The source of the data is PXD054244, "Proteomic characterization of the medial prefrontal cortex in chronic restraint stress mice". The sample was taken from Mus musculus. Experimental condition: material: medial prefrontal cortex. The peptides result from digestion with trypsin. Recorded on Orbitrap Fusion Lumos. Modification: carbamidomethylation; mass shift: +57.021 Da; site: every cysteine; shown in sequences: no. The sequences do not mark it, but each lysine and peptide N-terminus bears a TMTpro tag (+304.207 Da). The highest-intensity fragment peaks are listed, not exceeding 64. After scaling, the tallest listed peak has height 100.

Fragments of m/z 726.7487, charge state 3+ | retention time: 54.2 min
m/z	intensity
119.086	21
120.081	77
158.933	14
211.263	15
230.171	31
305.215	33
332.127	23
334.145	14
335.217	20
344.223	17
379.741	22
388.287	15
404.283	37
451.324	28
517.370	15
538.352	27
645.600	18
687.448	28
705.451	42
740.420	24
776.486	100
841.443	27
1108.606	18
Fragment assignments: 776.486 b5 | 120.081 immonium F | 705.451 b4 | 404.283 b1 | 305.215 intact tag | 687.448 b4-H2O | 538.352 y2 | 841.443 y5 | 740.420 y4 | 517.370 b2
Possible sequences:
1. VLSTAFDSVLTSDKS, probability 99%
Mods: only the fixed ones
Mass error: +7.6 ppm
Bonds covered: 7 of 14
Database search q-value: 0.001
Source protein: Integrin beta-1-binding protein 1 (Itgb1bp1, O35671)
Residues: 186-200
Organism: Mus musculus
Stretches of unproven order: S3-T4, F6-L10, S12-D13, K14-S15